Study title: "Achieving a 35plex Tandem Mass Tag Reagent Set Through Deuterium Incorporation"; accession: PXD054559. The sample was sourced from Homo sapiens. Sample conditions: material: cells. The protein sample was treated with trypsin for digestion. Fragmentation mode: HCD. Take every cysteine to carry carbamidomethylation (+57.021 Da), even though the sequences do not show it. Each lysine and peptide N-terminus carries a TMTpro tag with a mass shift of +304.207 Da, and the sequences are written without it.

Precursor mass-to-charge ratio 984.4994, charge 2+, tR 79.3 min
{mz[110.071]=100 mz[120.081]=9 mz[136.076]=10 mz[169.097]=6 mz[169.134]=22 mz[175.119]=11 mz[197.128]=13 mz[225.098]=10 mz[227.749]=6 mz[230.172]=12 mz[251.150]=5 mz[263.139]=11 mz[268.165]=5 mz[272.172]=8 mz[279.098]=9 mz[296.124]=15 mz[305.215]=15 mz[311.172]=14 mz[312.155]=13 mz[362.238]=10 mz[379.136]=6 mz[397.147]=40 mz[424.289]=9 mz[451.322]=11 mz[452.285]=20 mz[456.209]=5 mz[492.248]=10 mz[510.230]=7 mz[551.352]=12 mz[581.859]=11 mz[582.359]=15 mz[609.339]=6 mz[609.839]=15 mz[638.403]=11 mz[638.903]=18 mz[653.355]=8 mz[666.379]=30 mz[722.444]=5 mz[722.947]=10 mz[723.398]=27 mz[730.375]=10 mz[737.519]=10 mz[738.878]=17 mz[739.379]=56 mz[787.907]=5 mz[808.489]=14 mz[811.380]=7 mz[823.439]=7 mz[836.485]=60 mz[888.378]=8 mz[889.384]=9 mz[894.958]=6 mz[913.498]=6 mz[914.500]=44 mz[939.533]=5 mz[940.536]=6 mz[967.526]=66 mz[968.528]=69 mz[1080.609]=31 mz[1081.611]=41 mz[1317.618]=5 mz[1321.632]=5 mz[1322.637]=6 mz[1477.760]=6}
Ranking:
#1 FVDGLMIHSGDPVNY: 99%
Formula: C83[13C]7H135N19[15N]2O26S
Monoisotopic mass: 1966.9783 Da
Error: +3.0 ppm
Bonds covered: 10 of 14
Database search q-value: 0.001
Protein match: Small ribosomal subunit protein uS3 (RPS3, P23396)
Position in protein: 152-166
Measured neutral mass: 1966.984 Da
Stretches of unproven order: S9-D11, P12-V13, N14-Y15
Fragment annotation:
{mz[110.071]=100 [imm. H] mz[120.081]=9 [imm. F] mz[136.076]=10 [imm. Y] mz[169.097]=6 [?] mz[169.134]=22 [int PV-28] mz[175.119]=11 [?] mz[197.128]=13 [int PV] mz[225.098]=10 [int HS] mz[227.749]=6 [?] mz[230.172]=12 [?] mz[251.150]=5 [int IH] mz[263.139]=11 [?] mz[268.165]=5 [?] mz[272.172]=8 [?] mz[279.098]=9 [y2-17] mz[296.124]=15 [y2] mz[305.215]=15 [intact tag] mz[311.172]=14 [int PVN] mz[312.155]=13 [int DPV] mz[362.238]=10 [?] mz[379.136]=6 [?] mz[397.147]=40 [int HSGD] mz[424.289]=9 [a1] mz[451.322]=11 [?] mz[452.285]=20 [b1] mz[456.209]=5 [?] mz[492.248]=10 [y4] mz[510.230]=7 [?] mz[551.352]=12 [b2] mz[581.859]=11 [?] mz[582.359]=15 [?] mz[609.339]=6 [b8^2] mz[609.839]=15 [?] mz[638.403]=11 [?] mz[638.903]=18 [?] mz[653.355]=8 [?] mz[666.379]=30 [b3] mz[722.444]=5 [?] mz[722.947]=10 [?] mz[723.398]=27 [b4] mz[730.375]=10 [?] mz[737.519]=10 [?] mz[738.878]=17 [b11^2] mz[739.379]=56 [?] mz[787.907]=5 [?] mz[808.489]=14 [a5] mz[811.380]=7 [?] mz[823.439]=7 [?] mz[836.485]=60 [b5] mz[888.378]=8 [y8] mz[889.384]=9 [y8 isotope] mz[894.958]=6 [?] mz[913.498]=6 [?] mz[914.500]=44 [?] mz[939.533]=5 [a6] mz[940.536]=6 [?] mz[967.526]=66 [b6] mz[968.528]=69 [b6 isotope] mz[1080.609]=31 [b7] mz[1081.611]=41 [b7 isotope] mz[1317.618]=5 [?] mz[1321.632]=5 [?] mz[1322.637]=6 [?] mz[1477.760]=6 [?]}